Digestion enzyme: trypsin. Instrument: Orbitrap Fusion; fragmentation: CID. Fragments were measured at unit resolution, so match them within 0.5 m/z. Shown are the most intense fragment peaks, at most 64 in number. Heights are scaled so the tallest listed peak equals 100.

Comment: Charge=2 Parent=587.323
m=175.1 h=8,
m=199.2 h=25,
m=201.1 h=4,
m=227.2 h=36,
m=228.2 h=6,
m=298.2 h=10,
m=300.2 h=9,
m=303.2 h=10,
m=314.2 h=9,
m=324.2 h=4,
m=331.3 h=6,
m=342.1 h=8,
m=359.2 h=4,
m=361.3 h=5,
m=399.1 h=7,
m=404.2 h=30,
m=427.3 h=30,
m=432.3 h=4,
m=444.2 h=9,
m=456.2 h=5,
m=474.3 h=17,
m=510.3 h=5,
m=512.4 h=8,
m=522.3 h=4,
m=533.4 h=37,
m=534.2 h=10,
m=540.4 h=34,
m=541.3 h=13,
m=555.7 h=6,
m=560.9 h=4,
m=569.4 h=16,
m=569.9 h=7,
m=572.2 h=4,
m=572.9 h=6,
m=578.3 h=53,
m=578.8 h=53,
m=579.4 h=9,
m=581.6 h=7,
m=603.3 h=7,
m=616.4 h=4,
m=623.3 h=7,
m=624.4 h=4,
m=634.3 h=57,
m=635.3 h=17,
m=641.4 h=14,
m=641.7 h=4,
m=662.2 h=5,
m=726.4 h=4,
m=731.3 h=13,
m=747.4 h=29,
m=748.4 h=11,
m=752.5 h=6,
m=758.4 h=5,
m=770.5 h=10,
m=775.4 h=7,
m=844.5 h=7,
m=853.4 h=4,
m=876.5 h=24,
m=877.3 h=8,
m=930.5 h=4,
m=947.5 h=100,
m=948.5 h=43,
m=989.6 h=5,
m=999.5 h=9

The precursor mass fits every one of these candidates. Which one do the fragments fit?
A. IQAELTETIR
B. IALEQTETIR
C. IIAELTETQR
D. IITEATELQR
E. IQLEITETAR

C. b and y ions that find a matching peak: 3 for A, 8 for B, 16 for C, 8 for D and 2 for E.

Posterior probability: 99%
Interpreted peaks: 175.1 y1+, 199.2 a2+, 227.2 b2+, 298.2 b3+, 303.2 y2+, 404.2 y3+, 427.3 b4+, 474.3 y8++, 512.4 a5+, 533.4 y4+, 534.2 y4+ 13C, 540.4 b5+, 541.3 b5+ 13C, 578.3 prec-H2O++, 616.4 y5-H2O+, 623.3 b6-H2O+, 634.3 y5+, 635.3 y5+ 13C, 641.4 b6+, 747.4 y6+, 748.4 y6+ 13C, 752.5 b7-H2O+, 770.5 b7+, 853.4 b8-H2O+, 876.5 y7+, 877.3 y7+ 13C, 930.5 y8-NH3+, 947.5 y8+, 948.5 y8+ 13C, 999.5 b9+